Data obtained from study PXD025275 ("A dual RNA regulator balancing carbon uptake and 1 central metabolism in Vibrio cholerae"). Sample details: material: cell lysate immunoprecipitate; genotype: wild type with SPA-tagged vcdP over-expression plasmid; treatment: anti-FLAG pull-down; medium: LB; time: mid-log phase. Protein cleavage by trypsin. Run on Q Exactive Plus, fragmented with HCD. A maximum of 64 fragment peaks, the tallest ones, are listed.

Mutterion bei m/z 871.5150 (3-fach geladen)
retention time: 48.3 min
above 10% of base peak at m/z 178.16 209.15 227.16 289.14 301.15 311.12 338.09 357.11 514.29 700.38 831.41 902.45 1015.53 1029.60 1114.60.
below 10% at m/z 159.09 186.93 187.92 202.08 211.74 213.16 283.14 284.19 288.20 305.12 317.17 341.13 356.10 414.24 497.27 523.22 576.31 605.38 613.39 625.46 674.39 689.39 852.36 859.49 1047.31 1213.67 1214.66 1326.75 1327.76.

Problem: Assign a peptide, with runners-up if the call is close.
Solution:
- NSVLLFISSILVIVVIAMWPEIR [very high, 99%]

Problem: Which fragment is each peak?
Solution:
* 159.09 = immonium W
* 202.08 = b2
* 283.14 = b3-H2O
* 288.20 = y2
* 301.15 = b3
* 414.24 = b4
* 497.27 = y4-NH3
* 514.29 = y4
* 674.39 = b6
* 700.38 = y5
* 831.41 = y6
* 902.45 = y7
* 1015.53 = y8
* 1114.60 = y9
* 1213.67 = y10
* 1326.75 = y11
* 1327.76 = y11 isotope